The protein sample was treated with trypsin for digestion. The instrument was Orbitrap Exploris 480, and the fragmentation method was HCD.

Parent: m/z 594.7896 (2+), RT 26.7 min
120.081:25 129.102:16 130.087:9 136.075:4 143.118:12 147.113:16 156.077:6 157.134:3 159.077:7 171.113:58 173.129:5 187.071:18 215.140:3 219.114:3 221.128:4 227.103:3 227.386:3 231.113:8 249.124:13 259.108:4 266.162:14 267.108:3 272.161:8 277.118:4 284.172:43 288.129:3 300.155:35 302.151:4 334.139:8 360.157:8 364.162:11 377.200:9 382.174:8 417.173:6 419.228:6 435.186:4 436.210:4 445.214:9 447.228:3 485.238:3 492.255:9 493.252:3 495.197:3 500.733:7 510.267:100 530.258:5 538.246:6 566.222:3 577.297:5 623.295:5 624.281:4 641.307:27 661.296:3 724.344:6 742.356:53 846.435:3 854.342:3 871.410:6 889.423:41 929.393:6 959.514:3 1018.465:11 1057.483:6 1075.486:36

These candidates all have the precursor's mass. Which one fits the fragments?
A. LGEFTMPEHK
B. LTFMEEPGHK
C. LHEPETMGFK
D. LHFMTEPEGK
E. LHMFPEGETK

Final answer: A, LGEFTMPEHK.

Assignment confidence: 99%
Fragment ions:
120.081	immonium F
129.102	y1-H2O
130.087	y1-NH3
143.118	a2
147.113	y1
159.077	internal GE-CO
171.113	b2
187.071	internal GE
221.128	internal FT-CO
227.103	internal PE
231.113	internal FT-H2O
249.124	internal FT
259.108	internal EF-H2O
266.162	y2-H2O
267.108	internal EH
272.161	a3
277.118	internal EF
284.172	y2
300.155	b3
334.139	internal GEF
364.162	internal PEH
419.228	a4
435.186	internal GEFT
436.210	y7-H2O^2
445.214	y7^2
447.228	b4
492.255	y4-H2O
500.733	y8-H2O^2
510.267	y4
530.258	b5-H2O
538.246	y9^2
623.295	y5-H2O
624.281	y5-NH3
641.307	y5
661.296	b6-H2O
724.344	y6-H2O
742.356	y6
871.410	y7-H2O
889.423	y7
1018.465	y8
1057.483	y9-H2O
1075.486	y9